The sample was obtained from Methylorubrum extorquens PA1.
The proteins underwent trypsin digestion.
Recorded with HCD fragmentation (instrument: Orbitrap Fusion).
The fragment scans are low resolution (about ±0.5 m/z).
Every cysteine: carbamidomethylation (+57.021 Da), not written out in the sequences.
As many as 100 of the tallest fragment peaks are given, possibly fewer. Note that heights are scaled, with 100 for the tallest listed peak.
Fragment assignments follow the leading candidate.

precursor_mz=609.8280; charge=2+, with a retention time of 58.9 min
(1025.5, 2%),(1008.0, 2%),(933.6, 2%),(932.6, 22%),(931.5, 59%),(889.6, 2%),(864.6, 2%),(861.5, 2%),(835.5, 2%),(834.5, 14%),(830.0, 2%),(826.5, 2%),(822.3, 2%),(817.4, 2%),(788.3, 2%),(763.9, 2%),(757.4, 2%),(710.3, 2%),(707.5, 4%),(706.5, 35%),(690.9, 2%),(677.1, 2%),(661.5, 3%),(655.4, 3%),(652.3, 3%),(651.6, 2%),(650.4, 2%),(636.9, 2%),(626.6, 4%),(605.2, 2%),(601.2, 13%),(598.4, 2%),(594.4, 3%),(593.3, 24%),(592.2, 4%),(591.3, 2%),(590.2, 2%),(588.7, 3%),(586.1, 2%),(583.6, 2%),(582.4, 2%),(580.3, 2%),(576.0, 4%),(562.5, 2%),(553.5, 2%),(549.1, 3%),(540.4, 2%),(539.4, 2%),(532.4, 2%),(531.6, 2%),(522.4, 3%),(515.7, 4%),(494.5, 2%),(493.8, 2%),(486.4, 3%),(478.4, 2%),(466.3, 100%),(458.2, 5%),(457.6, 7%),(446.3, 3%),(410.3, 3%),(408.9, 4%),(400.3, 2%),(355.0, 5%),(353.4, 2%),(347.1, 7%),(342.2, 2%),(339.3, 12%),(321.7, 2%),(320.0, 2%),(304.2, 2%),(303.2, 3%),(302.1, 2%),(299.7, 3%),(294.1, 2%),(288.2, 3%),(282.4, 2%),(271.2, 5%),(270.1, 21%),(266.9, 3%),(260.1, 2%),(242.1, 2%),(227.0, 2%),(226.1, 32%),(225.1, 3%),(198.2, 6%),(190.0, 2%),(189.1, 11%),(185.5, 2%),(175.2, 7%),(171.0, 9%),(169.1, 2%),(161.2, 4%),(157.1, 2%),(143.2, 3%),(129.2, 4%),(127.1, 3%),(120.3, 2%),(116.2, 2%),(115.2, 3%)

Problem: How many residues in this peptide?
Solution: It contains 11 residues.

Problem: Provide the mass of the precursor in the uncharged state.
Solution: In daltons, 1217.641, from (m/z − 1.00728) × 2.

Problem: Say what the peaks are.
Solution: y_8++ 466.3, y_8 931.5, y_6 706.5, y_5 593.3, y_8 isotope 932.6, b_3-H2O 270.1, y_7 834.5, p-H2O++ 601.2, b_2 189.1, b_2-H2O 171.0, y_1 175.2, y_6 isotope 707.5, a_2 161.2, y_4 446.3, b_3 288.2, y_5 isotope 594.4, y_7 isotope 835.5

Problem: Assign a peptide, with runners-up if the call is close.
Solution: TSVPQIFVGDR
Posterior probability: 99%
Next best: n/a

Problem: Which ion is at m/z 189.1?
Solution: The signal at m/z 189.1 is annotated b_2: the first 2 residues (TS), charge 1+.

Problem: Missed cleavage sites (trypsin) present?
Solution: No site was missed.

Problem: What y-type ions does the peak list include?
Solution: y1, y4, y5, y6, y7 and y8.

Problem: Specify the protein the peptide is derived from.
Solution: Glutaredoxin (grxC, A0AAX3WA62), residues 52 to 62.